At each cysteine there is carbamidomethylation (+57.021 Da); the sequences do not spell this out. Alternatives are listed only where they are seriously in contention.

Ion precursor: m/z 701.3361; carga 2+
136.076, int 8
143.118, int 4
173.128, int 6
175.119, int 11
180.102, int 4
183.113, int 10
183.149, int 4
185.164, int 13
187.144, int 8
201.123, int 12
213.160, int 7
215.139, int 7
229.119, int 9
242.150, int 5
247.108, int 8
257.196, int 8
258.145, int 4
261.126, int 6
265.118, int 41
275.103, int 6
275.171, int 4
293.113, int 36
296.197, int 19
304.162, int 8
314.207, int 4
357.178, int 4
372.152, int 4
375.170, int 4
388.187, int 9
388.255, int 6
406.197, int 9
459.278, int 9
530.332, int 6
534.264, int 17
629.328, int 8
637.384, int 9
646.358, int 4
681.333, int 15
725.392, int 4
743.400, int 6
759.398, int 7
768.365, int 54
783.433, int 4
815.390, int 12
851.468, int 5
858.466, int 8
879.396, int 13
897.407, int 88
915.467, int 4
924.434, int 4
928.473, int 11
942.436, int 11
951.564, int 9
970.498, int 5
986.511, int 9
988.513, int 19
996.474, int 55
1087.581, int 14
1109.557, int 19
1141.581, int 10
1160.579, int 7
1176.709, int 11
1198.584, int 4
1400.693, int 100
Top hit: EYLVESFGNSTR
Estimated confidence: confident
Modified residues: none | Theoretical neutral mass: 1400.6572 Da | Precursor error: +0.3 ppm | Cleavages seen: 7 of 11 | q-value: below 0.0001 | Measured neutral mass: 1400.658 Da | Residues the ladder does not order: E1-Y2, G8-T11
Peaks accounted for: y8 897.407, y9 996.474, y7 768.365, a2 265.118, b2 293.113, y10 1109.557, y5 534.264, y6 681.333, y8-H2O 879.396, int. LV-CO 185.164, y1 175.119, b3 406.197, b3-H2O 388.187, int. VE 229.119, imm. Y 136.076, int. LV 213.160, b2-H2O 275.103
Likely also present: VTLVEVNDAALQK (2+, m/z 700.39): b2 201.123, y2 275.171, b3 314.207, y3 388.255, y5 530.332, y7 759.398, y8 858.466

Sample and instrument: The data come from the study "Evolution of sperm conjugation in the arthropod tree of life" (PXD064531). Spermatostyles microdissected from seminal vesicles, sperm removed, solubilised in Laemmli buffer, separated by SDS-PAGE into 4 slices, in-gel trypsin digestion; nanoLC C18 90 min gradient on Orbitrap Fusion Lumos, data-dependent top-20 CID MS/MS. Sample details: organism: Cuerna striata; material: spermatostyles (pooled from several males); extract: SDS-PAGE gel slice, in-gel tryptic digest; fraction: gel slice 2. The proteins had been digested by trypsin. Data were collected on Orbitrap Fusion Lumos.